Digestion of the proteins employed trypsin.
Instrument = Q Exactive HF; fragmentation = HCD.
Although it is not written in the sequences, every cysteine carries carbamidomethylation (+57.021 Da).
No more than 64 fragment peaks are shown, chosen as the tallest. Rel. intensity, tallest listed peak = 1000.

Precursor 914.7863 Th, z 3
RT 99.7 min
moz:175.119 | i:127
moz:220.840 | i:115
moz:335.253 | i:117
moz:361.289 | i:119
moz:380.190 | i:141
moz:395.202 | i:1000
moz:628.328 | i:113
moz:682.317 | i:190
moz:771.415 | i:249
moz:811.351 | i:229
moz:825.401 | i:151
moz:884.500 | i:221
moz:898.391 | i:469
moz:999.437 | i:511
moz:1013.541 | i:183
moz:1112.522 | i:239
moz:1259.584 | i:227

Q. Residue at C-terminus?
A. Arginine (R).

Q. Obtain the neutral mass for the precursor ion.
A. Subtract 1.00728 from the m/z and multiply the result by 3: 2741.337 Da.

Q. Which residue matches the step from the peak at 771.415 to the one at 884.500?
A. The residue matching the gap of 113.085 is leucine or isoleucine (L/I), residue mass 113.084.

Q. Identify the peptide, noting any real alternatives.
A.
  KLSEAEILENQDLFLTSEATDYGR (prob. 0.99)

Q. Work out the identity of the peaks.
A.
| m/z | ion |
|---|---|
| 395.202 | y3+ |
| 999.437 | y9+ |
| 898.391 | y8+ |
| 771.415 | b7+ |
| 1112.522 | y10+ |
| 811.351 | y7+ |
| 1259.584 | y11+ |
| 884.500 | b8+ |
| 682.317 | y6+ |
| 1013.541 | b9+ |
| 175.119 | y1+ |
| 628.328 | b11++ |

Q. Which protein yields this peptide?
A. EF-hand domain-containing protein (RCN2, A0ABI7YAS5), residues 282 to 305.

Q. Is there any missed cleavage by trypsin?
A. 1, C-terminal to K1.

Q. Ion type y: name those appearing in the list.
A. y1, y3, y6, y7, y8, y9, y10 and y11.